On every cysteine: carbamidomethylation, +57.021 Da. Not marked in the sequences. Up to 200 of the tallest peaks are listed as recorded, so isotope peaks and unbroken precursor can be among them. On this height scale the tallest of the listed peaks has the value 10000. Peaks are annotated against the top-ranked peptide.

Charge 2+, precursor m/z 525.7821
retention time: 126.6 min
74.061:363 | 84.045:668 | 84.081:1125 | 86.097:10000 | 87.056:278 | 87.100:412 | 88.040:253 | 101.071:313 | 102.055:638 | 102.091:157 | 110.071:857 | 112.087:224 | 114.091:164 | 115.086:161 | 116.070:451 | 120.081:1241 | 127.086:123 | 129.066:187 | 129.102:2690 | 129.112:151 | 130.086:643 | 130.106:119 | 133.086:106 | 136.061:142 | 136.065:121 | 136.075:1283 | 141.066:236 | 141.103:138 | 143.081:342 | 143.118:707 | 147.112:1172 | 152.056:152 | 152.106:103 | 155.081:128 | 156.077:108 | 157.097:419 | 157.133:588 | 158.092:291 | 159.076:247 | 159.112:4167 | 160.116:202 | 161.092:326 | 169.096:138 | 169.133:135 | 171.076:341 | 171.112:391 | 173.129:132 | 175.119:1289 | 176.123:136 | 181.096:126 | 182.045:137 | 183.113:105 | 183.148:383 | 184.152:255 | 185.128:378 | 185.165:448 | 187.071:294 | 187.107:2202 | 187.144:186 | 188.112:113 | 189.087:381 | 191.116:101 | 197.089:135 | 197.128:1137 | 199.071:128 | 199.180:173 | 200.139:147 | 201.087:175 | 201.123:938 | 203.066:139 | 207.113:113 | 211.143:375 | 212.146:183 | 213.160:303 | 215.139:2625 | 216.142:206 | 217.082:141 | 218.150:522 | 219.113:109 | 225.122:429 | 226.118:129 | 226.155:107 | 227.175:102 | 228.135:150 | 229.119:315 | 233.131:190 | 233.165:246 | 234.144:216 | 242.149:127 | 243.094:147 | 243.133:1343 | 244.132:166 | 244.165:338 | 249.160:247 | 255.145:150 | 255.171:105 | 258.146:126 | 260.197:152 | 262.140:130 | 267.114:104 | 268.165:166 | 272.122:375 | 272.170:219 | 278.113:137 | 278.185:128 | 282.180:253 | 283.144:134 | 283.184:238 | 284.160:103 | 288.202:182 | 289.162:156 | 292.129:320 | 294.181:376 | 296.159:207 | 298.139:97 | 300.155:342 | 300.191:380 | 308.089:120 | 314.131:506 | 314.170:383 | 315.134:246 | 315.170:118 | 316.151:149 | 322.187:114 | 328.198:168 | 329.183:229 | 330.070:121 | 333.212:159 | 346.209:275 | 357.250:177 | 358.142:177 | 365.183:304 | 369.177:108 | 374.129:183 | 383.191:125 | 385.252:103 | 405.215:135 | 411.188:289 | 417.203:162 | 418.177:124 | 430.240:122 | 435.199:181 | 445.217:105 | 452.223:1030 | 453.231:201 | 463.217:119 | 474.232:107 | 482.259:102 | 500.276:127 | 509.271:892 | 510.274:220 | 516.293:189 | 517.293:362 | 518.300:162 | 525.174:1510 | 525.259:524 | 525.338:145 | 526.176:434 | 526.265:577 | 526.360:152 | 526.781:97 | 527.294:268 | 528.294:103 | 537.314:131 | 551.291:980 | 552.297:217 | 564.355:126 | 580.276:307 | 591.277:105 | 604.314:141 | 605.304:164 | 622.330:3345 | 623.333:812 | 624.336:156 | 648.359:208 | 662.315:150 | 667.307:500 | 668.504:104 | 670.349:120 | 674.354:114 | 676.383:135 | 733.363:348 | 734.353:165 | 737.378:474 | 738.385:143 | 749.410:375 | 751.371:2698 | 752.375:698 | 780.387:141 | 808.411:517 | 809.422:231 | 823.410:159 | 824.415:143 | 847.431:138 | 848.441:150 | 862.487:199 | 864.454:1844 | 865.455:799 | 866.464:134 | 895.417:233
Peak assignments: 175.12 = y1 +R, 289.16 = y2 +N, 452.22 = y3 +Y, 551.29 = y4 +V, 622.33 = y5 +A, 751.37 = y6 +E, 864.45 = y7 +I, 187.11 = b2 +SV, 300.19 = b3 +I, 158.09 = y1-NH3, 435.20 = y3-NH3, 605.30 = y5-NH3, 733.36 = y6-H2O, 847.43 = y7-NH3, 169.10 = b2-H2O, 282.18 = b3-H2O, 159.11 = a2, 143.12 = int(AV-CO), 171.11 = int(AV), 185.17 = int(VI-CO), 201.09 = int(EA), 213.16 = int(VI), 215.14 = int(IE-CO), 225.12 = int(IE-H2O), 243.13 = int(IE), 278.11 = int(YN), 296.16 = int(IEA-H2O), 300.16 = int(EAV), 314.17 = int(IEA), 463.22 = int(EAVY), 84.05 = immonium E-H2O, 86.10 = immonium L/I, 87.06 = immonium N, 102.06 = immonium E, 112.09 = immonium R-NH3, 129.11 = immonium R, 136.08 = immonium Y, 87.10 = immonium L/I isotope, 160.12 = a2 isotope, 176.12 = y1 isotope, 188.11 = b2 isotope, 216.14 = int(IE-CO) isotope, 315.17 = int(IEA) isotope, 453.23 = y3 isotope, 552.30 = y4 isotope, 623.33 = y5 isotope, 624.34 = y5 2nd isotope, 752.38 = y6 isotope, 848.44 = y7-NH3 isotope, 865.46 = y7 isotope, 866.46 = y7 2nd isotope
Best candidate: SVIEAVYNR (99%)
PTMs: none | Molecular formula: C46H75N13O15 | Precursor error: -0.9 ppm | Protein: Protein phosphatase 1B (ppm1bb, A0A8M2B2A8) | Position in protein: 356-364 | Taxon: Danio rerio | Observed mass: 1049.550 Da | Order not fixed by the main ion series: S1-V2

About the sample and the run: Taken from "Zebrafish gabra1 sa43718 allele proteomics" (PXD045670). Organism: Danio rerio. Conditions of this sample: material: whole brain homogenate. Proteolysis: trypsin. The spectra were recorded on Q Exactive.